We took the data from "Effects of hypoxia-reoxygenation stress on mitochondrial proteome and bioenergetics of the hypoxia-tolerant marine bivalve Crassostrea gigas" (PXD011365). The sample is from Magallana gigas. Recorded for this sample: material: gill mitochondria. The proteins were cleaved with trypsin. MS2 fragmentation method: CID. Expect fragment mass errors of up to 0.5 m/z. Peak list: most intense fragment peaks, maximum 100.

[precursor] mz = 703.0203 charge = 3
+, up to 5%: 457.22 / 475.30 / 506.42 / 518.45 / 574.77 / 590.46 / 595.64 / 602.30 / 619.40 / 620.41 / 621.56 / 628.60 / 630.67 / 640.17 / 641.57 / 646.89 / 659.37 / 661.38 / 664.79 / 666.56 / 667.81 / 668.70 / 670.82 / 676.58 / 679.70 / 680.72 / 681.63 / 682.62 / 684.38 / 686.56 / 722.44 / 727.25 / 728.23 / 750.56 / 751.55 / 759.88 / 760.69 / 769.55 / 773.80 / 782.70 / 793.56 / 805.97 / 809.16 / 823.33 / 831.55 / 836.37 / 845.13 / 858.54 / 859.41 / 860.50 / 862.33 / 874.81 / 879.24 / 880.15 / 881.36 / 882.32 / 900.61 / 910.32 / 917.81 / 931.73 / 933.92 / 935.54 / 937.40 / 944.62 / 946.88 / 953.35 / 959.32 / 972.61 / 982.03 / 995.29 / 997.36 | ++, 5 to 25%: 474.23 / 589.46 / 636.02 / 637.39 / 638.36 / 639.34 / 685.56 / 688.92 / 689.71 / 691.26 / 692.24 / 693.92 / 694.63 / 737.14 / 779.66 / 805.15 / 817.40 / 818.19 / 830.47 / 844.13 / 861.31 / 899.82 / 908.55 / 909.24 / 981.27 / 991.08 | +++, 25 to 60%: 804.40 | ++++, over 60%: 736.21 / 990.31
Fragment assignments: 474.23 is y4; 830.47 is y8; 736.21 is y13 2+; 844.13 is y15 2+; 908.55 is y16 2+; 990.31 is y17 2+; 637.39 is b5; 694.63 is b12-H2O 2+; 639.34 is b10 2+ or b17-H2O 3+; 475.30 is y4 isotope; 638.36 is b5 isotope; 831.55 is y8 isotope
Proposed peptide: KYETDIRELEGALDNANR
Probability: 99%
Not ruled out: none found
Molecular formula: C88H143N27O33; Calculated mass: 2106.0342 Da; Mass error: +2.3 ppm; Explained intensity: 45%; From protein: Paramyosin (CGI_10001653, K1QTC1); Observed mass: 2106.039 Da; Order not fixed by the main ion series: T4-D5, I6-E10, G11-D14, N15-R18